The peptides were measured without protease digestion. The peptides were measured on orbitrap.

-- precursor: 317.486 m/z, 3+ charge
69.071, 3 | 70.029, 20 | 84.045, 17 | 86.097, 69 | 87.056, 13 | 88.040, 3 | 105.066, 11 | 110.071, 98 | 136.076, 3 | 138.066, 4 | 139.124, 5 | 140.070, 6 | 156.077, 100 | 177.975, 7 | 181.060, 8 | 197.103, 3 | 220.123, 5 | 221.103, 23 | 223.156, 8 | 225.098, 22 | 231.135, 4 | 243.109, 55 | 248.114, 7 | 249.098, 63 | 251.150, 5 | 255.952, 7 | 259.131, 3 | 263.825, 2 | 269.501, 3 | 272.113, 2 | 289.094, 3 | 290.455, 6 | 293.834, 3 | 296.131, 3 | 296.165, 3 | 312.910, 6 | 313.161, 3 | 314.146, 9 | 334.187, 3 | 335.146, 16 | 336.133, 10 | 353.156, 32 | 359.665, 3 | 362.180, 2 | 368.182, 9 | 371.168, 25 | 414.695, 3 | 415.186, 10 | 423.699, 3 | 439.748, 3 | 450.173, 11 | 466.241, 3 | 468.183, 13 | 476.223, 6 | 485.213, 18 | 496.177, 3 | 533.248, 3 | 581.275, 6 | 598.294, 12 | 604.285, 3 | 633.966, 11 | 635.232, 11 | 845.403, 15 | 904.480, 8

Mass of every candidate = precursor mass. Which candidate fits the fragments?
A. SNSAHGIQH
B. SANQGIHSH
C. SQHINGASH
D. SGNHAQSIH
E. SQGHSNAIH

SQHINGASH (C).

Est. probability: 99%
Ions assigned:
- 156.077: y1 +H
- 243.109: y2 +S
- 314.146: y3 +A
- 371.168: y4 +G
- 485.213: y5 +N
- 598.294: y6 +I
- 368.182: y7++ +H
- 353.156: b3 +SQH
- 466.241: b4 +I
- 138.066: y1-H2O
- 225.098: y2-H2O
- 296.131: y3-H2O
- 468.183: y5-NH3
- 359.665: y7-NH3++
- 845.403: y8-H2O
- 423.699: y8-NH3++
- 335.146: b3-H2O
- 336.133: b3-NH3
- 223.156: int. HI-CO
- 251.150: int. HI
- 84.045: immonium Q-NH3
- 86.097: immonium L/I
- 87.056: immonium N
- 110.071: immonium H